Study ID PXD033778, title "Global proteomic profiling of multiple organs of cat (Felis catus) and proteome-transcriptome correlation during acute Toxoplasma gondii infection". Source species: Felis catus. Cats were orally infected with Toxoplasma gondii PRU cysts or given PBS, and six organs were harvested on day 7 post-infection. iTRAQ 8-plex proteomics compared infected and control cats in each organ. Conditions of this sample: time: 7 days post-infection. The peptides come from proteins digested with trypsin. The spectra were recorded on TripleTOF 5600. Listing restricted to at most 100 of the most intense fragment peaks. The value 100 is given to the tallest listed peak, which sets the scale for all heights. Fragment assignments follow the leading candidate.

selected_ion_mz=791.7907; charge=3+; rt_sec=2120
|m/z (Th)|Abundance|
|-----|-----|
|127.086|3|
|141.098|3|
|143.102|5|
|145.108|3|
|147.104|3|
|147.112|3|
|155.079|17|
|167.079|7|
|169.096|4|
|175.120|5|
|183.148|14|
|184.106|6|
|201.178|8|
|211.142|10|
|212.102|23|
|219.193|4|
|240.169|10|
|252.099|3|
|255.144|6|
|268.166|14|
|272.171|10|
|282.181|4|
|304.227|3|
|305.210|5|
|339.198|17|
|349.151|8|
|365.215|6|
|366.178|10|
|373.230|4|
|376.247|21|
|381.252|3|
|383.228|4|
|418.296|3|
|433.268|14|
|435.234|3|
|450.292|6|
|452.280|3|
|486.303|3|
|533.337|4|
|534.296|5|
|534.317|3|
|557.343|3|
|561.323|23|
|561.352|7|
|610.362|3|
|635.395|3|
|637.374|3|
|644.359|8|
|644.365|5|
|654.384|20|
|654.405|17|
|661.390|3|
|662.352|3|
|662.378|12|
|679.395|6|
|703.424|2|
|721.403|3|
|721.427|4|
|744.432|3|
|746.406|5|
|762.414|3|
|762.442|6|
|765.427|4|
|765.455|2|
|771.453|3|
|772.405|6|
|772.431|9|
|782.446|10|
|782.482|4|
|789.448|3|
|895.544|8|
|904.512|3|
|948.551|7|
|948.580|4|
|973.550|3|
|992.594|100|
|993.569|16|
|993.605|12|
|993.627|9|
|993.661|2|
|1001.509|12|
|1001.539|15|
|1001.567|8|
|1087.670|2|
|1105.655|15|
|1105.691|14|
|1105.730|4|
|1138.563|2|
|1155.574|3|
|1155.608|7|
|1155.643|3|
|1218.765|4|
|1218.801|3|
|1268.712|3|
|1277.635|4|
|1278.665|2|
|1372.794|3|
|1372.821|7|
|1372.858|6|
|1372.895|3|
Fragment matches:
y1: 175.120
y2: 272.171
y4: 486.303
y5: 557.343
y6: 654.384
y7: 782.446
y8: 895.544
y9: 992.594
y10: 1105.655
y11: 1218.765
y13: 1372.821
b1: 376.247
b2: 433.268
b3: 561.323
b4: 662.378
b7: 1001.539
b9: 1155.608
b10: 1268.712
y2-NH3: 255.144
y6-NH3: 637.374
y7-NH3: 765.427
y10-H2O: 1087.670
b4-H2O: 644.365
b5-H2O: 772.431
b9-NH3: 1138.563
a3: 533.337
internal PA: 169.096
internal LP-CO: 183.148
internal PN-CO: 184.106
internal LP: 211.142
internal PN: 212.102
internal PGI: 268.166
internal PAL: 282.181
internal PNPG: 366.178
internal PGIL: 381.252
internal PALT: 383.228
cleaved tag: 305.210
y9 isotope: 993.605
Putative peptide: [iTRAQ8plex]-AGQTQPNPGILPIQPALTPR
Est. probability: 0.99
Modified residues: an iTRAQ 8-plex tag on the N-terminus
Chemical formula: C99[13C]7H177N30[15N]O30
Theoretical neutral mass: 2372.3483 Da
Intensity explained: 56%
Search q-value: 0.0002
Source protein: AP2-associated protein kinase 1 (AAK1, A0ABI7ZE85)
Location: 372-391
Precursor neutral mass: 2372.350 Da